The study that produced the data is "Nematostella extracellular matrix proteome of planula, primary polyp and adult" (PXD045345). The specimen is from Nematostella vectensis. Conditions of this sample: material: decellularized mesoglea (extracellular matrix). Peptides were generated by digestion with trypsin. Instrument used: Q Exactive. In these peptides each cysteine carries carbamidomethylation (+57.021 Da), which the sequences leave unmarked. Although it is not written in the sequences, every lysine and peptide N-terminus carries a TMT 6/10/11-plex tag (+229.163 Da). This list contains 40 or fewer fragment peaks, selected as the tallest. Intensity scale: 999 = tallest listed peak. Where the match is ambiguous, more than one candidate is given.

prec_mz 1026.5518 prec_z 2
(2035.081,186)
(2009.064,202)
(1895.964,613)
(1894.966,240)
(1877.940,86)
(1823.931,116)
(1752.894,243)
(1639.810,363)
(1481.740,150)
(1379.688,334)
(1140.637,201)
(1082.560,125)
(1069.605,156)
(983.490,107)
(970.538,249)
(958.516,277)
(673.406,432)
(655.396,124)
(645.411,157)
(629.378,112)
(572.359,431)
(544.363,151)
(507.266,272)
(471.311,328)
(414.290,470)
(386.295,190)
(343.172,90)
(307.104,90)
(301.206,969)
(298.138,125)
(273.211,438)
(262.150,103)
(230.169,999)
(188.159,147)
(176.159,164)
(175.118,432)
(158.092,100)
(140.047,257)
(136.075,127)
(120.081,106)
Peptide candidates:
1. ALGTTPAEVALYEFNAR (high)
Modifications: only the fixed ones
Elemental formula: C90[13C]4H147N22[15N]O28
Mass error: +0.0 ppm
Intensity explained: 68%
Cleavages seen: 10 of 16
Measured neutral mass: 2051.089 Da
Order taken from the database: P6-E8, L11-E13, F14-A16
Fragment assignments: {"intact tag": 230.169, "b1": 301.206, "b2": 414.290, "a1": 273.211, "y1": 175.118, "b5": 673.406, "b4": 572.359, "y12": 1379.688, "b3": 471.311, "y4": 507.266, "b8": 970.538, "b10": 1140.637, "a2": 386.295, "a5": 645.411, "b9": 1069.605, "a4": 544.363, "imm Y": 136.075, "int PAE": 298.138, "y9": 1082.560, "b5-H2O": 655.396, "y8": 983.490, "imm F": 120.081, "y1-NH3": 158.092, "y3-NH3": 343.172}